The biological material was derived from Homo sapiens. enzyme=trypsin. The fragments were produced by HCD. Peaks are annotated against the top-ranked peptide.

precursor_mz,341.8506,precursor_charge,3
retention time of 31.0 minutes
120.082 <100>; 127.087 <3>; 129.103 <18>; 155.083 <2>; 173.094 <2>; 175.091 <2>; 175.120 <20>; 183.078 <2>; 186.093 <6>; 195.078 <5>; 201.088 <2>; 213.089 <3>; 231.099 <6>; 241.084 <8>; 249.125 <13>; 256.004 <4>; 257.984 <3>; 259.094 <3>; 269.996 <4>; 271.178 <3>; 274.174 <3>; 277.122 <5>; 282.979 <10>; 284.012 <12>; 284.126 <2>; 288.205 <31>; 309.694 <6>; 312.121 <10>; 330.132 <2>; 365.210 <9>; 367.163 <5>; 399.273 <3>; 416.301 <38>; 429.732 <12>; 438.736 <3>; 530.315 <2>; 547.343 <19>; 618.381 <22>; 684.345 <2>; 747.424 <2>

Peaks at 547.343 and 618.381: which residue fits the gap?
Between the peaks lies a gap of 71.038, matching alanine (A), for which the residue mass is 71.037.

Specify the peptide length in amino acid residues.
8 amino acid residues.

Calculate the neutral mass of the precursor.
The calculation (m/z − 1.00728) × 3 returns 1022.530 Da.

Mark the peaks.
175.12: y1 +R
288.21: y2 +L
416.30: y3 +K
547.34: y4 +M
274.17: y4^2+
618.38: y5 +A
309.69: y5^2+
747.42: y6 +E
438.74: y7^2+ +E
277.12: b2 +FE
271.18: y2-17
399.27: y3-17
530.32: y4-17
365.21: y6-18^2+
429.73: y7-18^2+
249.13: a2
173.09: internal EA-28
183.08: internal EA-18
201.09: internal EA
231.10: internal EE-28
241.08: internal EE-18
259.09: internal EE
312.12: internal EEA-18
330.13: internal EEA
120.08: Imm-F

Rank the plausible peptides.
FEEAMKLR
Est. probability: 99%

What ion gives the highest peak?
It is Imm-F at m/z 120.082: the immonium ion of phenylalanine.